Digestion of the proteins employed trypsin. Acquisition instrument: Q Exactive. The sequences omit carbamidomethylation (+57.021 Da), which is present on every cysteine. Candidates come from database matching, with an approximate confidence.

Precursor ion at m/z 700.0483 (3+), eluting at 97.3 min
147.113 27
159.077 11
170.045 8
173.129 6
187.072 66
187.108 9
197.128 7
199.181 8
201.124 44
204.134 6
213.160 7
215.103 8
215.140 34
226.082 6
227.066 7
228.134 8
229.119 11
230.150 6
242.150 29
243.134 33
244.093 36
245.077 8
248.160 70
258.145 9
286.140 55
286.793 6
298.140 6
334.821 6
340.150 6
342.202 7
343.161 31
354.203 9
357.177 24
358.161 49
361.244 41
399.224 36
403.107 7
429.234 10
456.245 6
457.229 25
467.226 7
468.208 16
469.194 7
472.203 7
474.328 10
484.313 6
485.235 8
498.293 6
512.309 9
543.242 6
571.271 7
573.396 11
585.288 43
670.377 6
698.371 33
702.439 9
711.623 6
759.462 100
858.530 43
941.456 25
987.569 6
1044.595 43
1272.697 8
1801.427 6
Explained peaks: nothing assigned
Possible identities: unassigned
Precursor neutral mass: 2097.123 Da